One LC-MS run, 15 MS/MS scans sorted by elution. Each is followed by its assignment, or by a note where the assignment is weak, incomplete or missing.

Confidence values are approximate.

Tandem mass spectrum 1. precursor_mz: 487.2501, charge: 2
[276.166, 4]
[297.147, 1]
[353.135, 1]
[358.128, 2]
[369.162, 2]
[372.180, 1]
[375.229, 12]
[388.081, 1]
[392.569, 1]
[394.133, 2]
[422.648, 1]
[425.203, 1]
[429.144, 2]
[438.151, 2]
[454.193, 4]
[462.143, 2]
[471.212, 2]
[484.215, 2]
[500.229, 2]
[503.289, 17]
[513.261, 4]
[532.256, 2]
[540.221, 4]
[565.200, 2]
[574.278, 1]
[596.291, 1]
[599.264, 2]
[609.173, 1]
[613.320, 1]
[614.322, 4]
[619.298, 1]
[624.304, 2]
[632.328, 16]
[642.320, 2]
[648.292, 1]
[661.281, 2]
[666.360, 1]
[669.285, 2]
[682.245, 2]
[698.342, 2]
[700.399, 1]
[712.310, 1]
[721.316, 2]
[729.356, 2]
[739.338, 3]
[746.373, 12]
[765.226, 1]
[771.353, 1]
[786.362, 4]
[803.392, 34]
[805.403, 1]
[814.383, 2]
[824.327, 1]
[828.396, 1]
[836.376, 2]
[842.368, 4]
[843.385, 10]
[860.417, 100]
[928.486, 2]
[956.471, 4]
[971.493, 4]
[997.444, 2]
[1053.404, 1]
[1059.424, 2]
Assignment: no peptide assigned

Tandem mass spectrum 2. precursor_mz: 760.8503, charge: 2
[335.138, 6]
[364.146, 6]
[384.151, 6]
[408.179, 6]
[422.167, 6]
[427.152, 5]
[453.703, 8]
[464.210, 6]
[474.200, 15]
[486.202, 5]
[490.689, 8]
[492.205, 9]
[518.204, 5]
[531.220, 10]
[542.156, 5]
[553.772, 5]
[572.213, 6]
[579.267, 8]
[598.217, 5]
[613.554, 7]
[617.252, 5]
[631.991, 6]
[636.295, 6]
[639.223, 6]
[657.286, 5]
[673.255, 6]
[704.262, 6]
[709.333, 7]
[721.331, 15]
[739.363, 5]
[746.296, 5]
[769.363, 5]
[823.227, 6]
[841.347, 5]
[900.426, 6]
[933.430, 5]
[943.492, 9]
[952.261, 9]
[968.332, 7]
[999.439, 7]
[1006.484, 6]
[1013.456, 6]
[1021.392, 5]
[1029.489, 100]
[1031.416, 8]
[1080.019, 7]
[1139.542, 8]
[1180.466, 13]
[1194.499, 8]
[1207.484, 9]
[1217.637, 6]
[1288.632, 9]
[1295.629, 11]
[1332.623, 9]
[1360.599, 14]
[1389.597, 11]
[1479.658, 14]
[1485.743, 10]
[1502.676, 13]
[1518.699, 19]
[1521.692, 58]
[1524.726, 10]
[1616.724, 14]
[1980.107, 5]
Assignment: unknown

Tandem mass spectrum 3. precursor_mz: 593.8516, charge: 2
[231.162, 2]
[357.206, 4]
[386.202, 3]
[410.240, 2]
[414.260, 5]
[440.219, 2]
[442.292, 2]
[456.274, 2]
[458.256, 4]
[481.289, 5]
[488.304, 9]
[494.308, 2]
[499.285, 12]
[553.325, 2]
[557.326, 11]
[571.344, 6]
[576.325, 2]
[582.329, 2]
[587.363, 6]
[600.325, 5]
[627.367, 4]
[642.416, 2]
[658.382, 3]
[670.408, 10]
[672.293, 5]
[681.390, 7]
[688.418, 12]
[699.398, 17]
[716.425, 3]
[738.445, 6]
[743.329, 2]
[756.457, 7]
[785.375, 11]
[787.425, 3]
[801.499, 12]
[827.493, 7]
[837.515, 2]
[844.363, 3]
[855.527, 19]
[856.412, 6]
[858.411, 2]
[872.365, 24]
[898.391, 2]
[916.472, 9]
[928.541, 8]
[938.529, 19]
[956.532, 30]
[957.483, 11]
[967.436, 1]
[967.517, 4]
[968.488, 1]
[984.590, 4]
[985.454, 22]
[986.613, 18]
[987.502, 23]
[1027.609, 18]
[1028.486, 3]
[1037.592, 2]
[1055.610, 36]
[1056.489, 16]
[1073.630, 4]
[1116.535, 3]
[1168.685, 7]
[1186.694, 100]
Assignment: AEGKITVKEVL, probability 0.99
Bond coverage: 8 of 10; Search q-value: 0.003
Assigned peaks: 357.206 [int VKE], 386.202 [b4], 442.292 [int KITV], 456.274 [int VKEV], 458.256 [int TVKE], 488.304 [y4], 499.285 [b5], 582.329 [b6-H2O], 587.363 [y5], 600.325 [b6], 670.408 [y6-H2O], 681.390 [b7-H2O], 688.418 [y6], 699.398 [b7], 801.499 [y7], 827.493 [b8], 928.541 [a9], 938.529 [b9-H2O], 956.532 [b9], 986.613 [y9], 1027.609 [a10], 1037.592 [b10-H2O], 1055.610 [b10], 1186.694 [precursor]
Likely interfering peptide: AEAEERGELAL (2+), giving 658.382 [y6], 743.329 [b7], 787.425 [y7], 872.365 [b8], 916.472 [y8], 985.454 [b9], 987.502 [y9], 1056.489 [b10], 1116.535 [y10]

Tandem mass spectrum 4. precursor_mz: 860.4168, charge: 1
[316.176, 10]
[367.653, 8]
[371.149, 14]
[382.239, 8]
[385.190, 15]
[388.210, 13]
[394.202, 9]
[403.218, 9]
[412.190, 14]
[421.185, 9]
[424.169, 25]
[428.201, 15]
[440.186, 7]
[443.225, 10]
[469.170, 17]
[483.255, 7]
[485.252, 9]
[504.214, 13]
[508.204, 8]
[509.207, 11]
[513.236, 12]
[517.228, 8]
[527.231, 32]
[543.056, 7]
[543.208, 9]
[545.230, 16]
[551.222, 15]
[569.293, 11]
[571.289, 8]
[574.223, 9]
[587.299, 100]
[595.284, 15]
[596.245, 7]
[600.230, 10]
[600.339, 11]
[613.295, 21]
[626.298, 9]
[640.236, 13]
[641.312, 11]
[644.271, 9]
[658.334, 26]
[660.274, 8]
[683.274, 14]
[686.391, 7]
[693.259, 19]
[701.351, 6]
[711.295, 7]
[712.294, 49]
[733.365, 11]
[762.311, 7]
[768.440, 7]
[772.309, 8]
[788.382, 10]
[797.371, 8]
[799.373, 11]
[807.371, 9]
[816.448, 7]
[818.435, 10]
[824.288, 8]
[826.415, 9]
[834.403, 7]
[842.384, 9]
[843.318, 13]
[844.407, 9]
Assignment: MAAPSSPSL, probability 0.90
Bond coverage: 4 of 8; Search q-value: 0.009
Assigned peaks: 316.176 [y3], 385.190 [y4-H2O], 403.218 [y4], 440.186 [b5-H2O], 527.231 [b6-H2O], 545.230 [b6], 569.293 [y6-H2O], 587.299 [y6], 658.334 [y7], 711.295 [b8-H2O], 842.384 [precursor-H2O]

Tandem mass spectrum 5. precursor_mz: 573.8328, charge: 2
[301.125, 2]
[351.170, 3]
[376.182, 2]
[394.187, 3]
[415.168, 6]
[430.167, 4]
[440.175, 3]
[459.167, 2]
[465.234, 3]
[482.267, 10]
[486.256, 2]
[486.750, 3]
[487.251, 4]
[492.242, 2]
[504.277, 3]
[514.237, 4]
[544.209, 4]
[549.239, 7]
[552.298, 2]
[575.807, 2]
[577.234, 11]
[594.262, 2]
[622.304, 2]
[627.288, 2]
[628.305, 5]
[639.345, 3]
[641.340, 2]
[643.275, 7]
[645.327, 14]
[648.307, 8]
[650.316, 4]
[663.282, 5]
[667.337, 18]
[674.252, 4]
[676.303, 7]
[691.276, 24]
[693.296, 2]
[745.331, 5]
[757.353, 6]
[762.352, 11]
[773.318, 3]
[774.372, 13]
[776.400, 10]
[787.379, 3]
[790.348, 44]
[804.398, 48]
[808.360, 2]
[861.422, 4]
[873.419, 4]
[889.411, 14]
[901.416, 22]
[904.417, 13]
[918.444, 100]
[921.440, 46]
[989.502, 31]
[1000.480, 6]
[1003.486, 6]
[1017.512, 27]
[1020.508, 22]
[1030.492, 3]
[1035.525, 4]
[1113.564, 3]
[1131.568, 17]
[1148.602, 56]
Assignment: unidentified
A peptide near this m/z would explain some peaks: KVFEYHNVL (2+), giving 482.267 [y4], 504.277 [b4], 645.327 [y5], 667.337 [b5], 774.372 [y6], 804.398 [b6], 918.444 [b7], 921.440 [y7], 1017.512 [b8], 1020.508 [y8]

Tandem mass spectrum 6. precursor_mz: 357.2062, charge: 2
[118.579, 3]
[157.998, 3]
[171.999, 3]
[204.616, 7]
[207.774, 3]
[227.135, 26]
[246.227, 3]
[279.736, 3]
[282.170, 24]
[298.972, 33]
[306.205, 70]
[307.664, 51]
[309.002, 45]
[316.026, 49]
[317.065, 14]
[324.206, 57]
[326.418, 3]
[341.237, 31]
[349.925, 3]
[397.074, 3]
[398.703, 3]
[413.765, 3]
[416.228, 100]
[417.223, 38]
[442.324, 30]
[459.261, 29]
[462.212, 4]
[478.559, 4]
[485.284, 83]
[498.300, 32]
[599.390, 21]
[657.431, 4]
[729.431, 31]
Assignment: no confident match

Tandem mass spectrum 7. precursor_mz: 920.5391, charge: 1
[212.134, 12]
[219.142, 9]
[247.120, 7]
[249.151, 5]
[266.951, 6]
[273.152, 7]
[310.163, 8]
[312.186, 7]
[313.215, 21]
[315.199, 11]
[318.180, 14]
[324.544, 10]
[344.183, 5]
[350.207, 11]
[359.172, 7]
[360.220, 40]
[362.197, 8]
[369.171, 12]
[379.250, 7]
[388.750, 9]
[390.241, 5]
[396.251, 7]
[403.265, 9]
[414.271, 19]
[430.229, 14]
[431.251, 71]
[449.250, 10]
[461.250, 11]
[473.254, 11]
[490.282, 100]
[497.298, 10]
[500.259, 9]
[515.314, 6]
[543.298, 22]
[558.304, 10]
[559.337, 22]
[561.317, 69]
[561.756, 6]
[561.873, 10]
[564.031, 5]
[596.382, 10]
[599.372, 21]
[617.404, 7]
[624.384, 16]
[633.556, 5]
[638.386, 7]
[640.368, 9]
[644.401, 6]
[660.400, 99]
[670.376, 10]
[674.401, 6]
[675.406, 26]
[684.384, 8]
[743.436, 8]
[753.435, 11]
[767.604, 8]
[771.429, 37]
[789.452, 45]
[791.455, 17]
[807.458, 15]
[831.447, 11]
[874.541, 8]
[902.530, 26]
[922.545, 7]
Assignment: FVIAKTEL, probability 0.95
Bond coverage: 6 of 7; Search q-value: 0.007
Assigned peaks: 219.142 [a2], 313.215 [int IAK], 344.183 [y3-H2O], 360.220 [b3], 362.197 [y3], 403.265 [a4], 414.271 [int IAKT], 430.229 [int AKTE], 431.251 [b4], 473.254 [y4-NH3], 490.282 [y4], 543.298 [y5-H2O], 559.337 [b5], 561.317 [y5], 660.400 [b6], 674.401 [y6], 771.429 [b7-H2O], 789.452 [b7], 902.530 [precursor-H2O]

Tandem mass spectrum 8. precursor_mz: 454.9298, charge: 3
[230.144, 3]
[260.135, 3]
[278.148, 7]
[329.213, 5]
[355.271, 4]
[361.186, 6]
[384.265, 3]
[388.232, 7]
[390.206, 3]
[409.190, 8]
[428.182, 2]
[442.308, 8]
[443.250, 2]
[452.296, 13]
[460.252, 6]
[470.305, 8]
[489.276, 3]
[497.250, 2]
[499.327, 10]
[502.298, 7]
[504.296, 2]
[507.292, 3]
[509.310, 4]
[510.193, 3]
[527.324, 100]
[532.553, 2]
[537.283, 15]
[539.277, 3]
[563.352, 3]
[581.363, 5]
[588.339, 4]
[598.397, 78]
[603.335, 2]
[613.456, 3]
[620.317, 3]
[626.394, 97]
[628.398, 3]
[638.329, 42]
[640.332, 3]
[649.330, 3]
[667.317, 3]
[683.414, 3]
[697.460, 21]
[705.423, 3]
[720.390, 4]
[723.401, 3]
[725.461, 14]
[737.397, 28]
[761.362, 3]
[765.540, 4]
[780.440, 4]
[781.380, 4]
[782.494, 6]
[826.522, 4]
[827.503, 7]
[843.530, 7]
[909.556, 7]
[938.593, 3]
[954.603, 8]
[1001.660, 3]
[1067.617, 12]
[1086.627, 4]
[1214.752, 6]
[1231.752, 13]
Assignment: RILSGVVTKMKM, probability 0.99
Bond coverage: 7 of 11; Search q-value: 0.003
Assigned peaks: 230.144 [int TK], 278.148 [y2], 329.213 [int VTK], 361.186 [int TKM], 388.232 [int KMK], 409.190 [y3], 442.308 [a4], 452.296 [b4-H2O], 460.252 [int VTKM], 470.305 [b4], 489.276 [int TKMK], 499.327 [a5], 509.310 [b5-H2O], 527.324 [b5], 537.283 [y4], 598.397 [a6], 620.317 [y5-H2O], 626.394 [b6], 638.329 [y5], 697.460 [a7], 725.461 [b7], 737.397 [y6], 954.603 [b9], 1067.617 [b10-H2O]

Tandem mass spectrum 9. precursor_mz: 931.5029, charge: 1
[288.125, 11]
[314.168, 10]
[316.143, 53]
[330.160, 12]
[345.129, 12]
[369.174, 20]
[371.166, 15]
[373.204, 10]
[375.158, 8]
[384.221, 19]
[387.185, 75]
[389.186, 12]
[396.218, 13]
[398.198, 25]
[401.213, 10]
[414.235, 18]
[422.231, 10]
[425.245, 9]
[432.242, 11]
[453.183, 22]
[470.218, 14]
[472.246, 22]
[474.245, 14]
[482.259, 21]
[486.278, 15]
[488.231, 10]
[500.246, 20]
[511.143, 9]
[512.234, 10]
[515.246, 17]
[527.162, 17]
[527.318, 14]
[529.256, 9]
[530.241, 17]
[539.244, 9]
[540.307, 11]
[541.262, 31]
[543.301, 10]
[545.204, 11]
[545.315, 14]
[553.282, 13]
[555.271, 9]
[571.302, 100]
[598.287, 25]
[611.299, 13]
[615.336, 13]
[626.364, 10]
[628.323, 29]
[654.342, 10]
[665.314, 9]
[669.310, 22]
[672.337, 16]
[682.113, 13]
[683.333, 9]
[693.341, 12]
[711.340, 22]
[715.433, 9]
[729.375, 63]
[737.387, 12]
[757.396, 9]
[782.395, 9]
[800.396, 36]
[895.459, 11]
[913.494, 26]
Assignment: SEVALQTAL, probability 0.90
Bond coverage: 7 of 8
Assigned peaks: 316.143 [b3], 369.174 [b4-H2O], 387.185 [b4], 414.235 [y4-H2O], 432.242 [y4], 482.259 [b5-H2O], 527.318 [y5-H2O], 545.315 [y5], 611.299 [b6-NH3], 628.323 [b6], 711.340 [b7-H2O], 715.433 [y7], 729.375 [b7], 782.395 [b8-H2O], 800.396 [b8], 913.494 [precursor-H2O]

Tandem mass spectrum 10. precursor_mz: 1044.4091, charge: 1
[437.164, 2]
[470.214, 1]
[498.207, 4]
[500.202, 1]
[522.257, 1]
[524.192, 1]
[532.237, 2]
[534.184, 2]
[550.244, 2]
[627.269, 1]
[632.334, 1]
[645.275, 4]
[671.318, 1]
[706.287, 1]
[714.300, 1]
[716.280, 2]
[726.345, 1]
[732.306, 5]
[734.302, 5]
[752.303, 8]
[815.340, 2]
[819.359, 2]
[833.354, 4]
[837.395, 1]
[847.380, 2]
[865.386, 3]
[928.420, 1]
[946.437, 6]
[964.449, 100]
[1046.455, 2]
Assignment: EYSLDSCDL, probability 0.75
Assigned peaks: 437.164 [y4], 534.184 [y5-H2O], 734.302 [y7-H2O], 752.303 [y7]

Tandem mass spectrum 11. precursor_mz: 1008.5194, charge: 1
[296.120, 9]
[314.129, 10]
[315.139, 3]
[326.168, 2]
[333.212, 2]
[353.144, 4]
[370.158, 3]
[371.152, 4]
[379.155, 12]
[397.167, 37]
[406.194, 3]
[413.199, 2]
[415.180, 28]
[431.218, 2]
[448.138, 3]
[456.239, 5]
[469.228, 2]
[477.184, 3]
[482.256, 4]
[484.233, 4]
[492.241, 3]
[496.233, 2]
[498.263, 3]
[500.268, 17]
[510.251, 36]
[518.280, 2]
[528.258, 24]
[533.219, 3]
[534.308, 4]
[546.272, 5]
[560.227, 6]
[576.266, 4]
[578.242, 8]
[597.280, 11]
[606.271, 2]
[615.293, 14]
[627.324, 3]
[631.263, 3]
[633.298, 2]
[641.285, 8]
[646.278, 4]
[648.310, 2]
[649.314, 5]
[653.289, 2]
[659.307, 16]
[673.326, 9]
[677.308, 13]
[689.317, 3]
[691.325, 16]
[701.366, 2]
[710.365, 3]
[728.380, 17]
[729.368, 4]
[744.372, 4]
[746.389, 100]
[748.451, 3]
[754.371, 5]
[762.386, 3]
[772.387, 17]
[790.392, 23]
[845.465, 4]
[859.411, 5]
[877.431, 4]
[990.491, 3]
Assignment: YVPDTTISL, probability 0.98
Bond coverage: 7 of 8; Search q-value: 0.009
Assigned peaks: 296.120 [int PDT-H2O], 314.129 [int PDT], 413.199 [int VPDT], 415.180 [int PDTT], 431.218 [int DTTI], 528.258 [int PDTTI], 534.308 [y5], 576.266 [b5], 615.293 [int PDTTIS], 649.314 [a6], 659.307 [b6-H2O], 677.308 [b6], 728.380 [y7-H2O], 746.389 [y7], 772.387 [b7-H2O], 790.392 [b7], 845.465 [y8], 859.411 [b8-H2O], 877.431 [b8], 990.491 [precursor-H2O]

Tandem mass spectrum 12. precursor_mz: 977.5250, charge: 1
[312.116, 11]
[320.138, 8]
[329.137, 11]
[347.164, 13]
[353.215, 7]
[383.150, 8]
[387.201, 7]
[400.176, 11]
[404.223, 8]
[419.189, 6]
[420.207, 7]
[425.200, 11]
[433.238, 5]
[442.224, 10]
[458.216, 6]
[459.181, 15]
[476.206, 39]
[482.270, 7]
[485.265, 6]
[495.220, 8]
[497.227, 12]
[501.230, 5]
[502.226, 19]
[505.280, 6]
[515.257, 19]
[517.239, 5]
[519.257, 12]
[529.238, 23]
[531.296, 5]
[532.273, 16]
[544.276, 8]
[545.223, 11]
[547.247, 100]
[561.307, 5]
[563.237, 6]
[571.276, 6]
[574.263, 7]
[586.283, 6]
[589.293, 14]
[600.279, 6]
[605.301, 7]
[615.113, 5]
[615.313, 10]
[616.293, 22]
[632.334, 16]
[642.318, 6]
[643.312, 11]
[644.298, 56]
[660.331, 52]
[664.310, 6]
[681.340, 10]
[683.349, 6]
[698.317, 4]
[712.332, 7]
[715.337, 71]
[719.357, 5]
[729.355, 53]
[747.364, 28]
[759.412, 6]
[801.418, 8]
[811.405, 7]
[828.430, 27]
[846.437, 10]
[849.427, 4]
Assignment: FAQEAISVL, probability 0.98
Bond coverage: 7 of 8; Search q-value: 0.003
Assigned peaks: 347.164 [b3], 400.176 [int AQEA], 442.224 [int QEAI], 458.216 [b4-H2O], 459.181 [b4-NH3], 476.206 [b4], 519.257 [a5], 529.238 [b5-H2O], 547.247 [b5], 632.334 [a6], 642.318 [b6-H2O], 643.312 [b6-NH3], 660.331 [b6], 719.357 [a7], 729.355 [b7-H2O], 747.364 [b7], 759.412 [y7], 828.430 [b8-H2O], 846.437 [b8]

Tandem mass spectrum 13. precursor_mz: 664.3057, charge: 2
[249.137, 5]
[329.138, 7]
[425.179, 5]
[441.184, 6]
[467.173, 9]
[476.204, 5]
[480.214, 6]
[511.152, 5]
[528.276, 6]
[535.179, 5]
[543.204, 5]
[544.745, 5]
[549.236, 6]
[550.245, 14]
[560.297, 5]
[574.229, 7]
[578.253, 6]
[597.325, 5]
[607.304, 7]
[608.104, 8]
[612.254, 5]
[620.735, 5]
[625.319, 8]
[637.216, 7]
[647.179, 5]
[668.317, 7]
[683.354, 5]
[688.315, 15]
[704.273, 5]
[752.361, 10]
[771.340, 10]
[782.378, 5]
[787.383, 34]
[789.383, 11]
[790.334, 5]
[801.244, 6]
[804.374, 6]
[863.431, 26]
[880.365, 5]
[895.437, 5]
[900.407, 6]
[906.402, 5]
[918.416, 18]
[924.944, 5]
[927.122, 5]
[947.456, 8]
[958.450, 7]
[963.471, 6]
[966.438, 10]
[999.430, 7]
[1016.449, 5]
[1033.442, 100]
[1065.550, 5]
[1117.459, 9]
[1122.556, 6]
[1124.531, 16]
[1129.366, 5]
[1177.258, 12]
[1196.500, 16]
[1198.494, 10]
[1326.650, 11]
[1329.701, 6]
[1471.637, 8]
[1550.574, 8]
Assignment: KESLDDVMDYL, probability 0.90
Bond coverage: 5 of 10; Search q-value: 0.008
Assigned peaks: 688.315 [b6], 787.383 [b7], 900.407 [b8-H2O], 918.416 [b8], 1033.442 [b9], 1196.500 [b10]

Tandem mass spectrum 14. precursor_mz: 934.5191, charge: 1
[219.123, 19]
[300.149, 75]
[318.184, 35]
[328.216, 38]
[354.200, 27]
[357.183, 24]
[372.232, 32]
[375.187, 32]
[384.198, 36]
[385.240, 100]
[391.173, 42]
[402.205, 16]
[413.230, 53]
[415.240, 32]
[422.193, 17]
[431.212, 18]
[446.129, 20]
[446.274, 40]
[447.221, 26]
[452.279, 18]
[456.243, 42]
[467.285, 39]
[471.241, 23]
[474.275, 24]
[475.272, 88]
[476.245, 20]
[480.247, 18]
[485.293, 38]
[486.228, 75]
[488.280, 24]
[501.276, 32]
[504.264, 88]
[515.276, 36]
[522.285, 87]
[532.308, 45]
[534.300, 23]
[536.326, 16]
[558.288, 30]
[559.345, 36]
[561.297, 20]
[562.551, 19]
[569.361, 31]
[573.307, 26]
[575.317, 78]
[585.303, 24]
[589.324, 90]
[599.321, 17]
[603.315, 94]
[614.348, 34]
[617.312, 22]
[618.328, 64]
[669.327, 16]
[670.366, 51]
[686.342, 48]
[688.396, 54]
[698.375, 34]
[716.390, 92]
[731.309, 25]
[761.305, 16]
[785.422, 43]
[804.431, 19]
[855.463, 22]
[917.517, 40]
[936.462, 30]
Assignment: IEGLFGVSL, probability 0.90
Bond coverage: 4 of 8; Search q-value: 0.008
Assigned peaks: 219.123 [y2], 300.149 [b3], 318.184 [y3], 385.240 [a4], 413.230 [b4], 447.221 [int EGLF], 504.264 [y5-H2O], 522.285 [y5], 589.324 [a6], 599.321 [b6-H2O], 617.312 [b6], 688.396 [a7], 698.375 [b7-H2O], 716.390 [b7], 785.422 [b8-H2O]

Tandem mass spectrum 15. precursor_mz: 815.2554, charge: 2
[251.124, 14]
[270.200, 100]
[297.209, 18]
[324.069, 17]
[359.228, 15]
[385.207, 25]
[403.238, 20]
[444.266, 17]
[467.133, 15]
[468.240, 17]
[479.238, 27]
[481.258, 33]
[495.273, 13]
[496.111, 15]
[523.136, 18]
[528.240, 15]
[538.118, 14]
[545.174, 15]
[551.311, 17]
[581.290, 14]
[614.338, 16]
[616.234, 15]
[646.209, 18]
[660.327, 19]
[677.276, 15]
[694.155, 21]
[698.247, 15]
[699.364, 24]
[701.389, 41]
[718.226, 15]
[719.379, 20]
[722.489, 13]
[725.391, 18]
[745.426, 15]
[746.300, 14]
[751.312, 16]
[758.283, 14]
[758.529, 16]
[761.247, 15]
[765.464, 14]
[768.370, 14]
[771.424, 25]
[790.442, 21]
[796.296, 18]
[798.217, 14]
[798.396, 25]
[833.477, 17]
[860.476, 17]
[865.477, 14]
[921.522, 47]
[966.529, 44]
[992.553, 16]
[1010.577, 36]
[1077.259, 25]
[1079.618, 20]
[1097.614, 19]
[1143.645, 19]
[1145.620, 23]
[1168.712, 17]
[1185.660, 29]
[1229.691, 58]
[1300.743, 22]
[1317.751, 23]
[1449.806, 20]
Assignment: unidentified

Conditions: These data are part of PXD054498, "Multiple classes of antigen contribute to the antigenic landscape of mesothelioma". Species sampled: Homo sapiens. The study maps the HLA class I immunopeptidome of mesothelioma to find candidate vaccine antigens such as cancer-testis antigens, endogenous retrovirus peptides and modified peptides. This deposit holds four pleural effusion cell samples, one per patient with epithelioid mesothelioma, each analysed once; there is no control group. Conditions of this sample: material: pleural effusion cells; clinical group: epithelioid malignant pleural mesothelioma; extract: HLA class I peptides (W6/32 immunoprecipitation). Measurement was carried out with no protease digestion. Acquisition instrument: Bruker Daltonics timsTOF series.